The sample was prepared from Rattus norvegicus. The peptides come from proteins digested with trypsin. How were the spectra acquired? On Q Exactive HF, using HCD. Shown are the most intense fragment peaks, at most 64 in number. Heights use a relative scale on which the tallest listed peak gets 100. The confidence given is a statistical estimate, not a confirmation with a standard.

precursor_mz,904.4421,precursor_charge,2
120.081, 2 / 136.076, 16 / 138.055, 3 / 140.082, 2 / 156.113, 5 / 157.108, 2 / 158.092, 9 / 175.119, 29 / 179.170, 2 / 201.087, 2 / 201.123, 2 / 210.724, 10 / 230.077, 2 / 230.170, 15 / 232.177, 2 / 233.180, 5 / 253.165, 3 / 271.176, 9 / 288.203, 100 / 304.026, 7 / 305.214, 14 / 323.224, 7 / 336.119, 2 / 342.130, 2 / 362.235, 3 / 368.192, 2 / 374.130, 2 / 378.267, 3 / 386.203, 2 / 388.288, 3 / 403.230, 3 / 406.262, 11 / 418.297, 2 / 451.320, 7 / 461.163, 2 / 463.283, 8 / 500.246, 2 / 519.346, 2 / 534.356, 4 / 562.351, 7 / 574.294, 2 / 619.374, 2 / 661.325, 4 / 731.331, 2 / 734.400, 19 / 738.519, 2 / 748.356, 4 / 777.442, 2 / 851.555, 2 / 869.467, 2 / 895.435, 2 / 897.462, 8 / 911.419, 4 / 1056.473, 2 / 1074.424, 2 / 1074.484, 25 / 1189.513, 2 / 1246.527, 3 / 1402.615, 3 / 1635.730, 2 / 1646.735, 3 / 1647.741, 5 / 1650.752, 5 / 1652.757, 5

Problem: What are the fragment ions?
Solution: 175.119 y1 +R; 288.203 y2 +L; 403.230 y3 +D; 574.294 y5 +GN; 661.325 y6 +S; 748.356 y7 +S; 911.419 y8 +Y; 1074.484 y9 +Y; 1189.513 y10 +D; 1246.527 y11 +G; 1402.615 y13 +GV; 406.262 b1 +(tmtpro)-T; 463.283 b2 +G; 562.351 b3 +V; 619.374 b4 +G; 734.400 b5 +D; 897.462 b6 +Y; 157.108 y1-H2O; 158.092 y1-NH3; 271.176 y2-NH3; 386.203 y3-NH3; 500.246 y4-NH3; 731.331 y7-NH3; 1056.473 y9-H2O; 378.267 a1; 534.356 a3; 869.467 a6; 895.435 precursor-H2O++; 230.077 ND internal; 336.119 GDY internal; 374.130 SGND internal; 136.076 imm(Y); 305.214 whole tag

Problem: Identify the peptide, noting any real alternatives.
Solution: (tmtpro)-TGVGDYYSSGNDLR
Estimated confidence: near certain, 99%
Other candidates: -

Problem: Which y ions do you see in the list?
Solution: y1, y2, y3, y5, y6, y7, y8, y9, y10, y11 and y13.

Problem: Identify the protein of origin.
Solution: Enoyl-CoA delta isomerase 2 (Eci3, A0A0G2K277), residues 152 to 165 (other genes whose proteins hold it: 1).

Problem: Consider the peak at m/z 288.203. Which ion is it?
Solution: That's y2 at m/z 288.203, in other words the last 2 residues (LR), charge 1+.